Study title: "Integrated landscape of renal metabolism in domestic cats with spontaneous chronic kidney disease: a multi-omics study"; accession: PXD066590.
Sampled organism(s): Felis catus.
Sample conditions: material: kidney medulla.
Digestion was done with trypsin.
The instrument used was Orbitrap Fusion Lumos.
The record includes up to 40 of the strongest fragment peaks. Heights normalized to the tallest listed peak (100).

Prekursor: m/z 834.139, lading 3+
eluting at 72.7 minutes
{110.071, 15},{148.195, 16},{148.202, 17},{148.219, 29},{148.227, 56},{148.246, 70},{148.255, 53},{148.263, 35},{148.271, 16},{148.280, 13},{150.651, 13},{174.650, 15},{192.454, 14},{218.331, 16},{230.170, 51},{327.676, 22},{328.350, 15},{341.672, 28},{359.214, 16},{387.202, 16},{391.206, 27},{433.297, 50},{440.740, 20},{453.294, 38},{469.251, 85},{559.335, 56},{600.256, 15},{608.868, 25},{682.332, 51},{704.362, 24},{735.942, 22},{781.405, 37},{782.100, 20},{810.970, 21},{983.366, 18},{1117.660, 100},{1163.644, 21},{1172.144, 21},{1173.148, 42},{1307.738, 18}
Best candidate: (tmt)-EGHEVVGVFTVPDK(tmt)DGK(tmt) - 0.99
Modifications: a TMT 6/10/11-plex tag on the N-terminus, a TMT 6/10/11-plex tag on K14 and a TMT 6/10/11-plex tag on K17
Chemical formula: C104[13C]12H185N24[15N]3O33
Monoisotopic mass: 2499.3942 Da
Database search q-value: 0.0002
From protein: 10-formyltetrahydrofolate dehydrogenase (ALDH1L1, A0ABI7XFW3)
Location: 22-38
Protein's organism: Felis catus
Assignments:
1117.660  y6
469.251  b7^2
559.335  y6^2
230.170  intact tag
682.332  b4
433.297  y2
453.294  y4^2
781.405  b5
341.672  b4^2
391.206  b5^2
608.868  y7^2
810.970  y11^2
440.740  b6^2
359.214  b1
110.071  imm H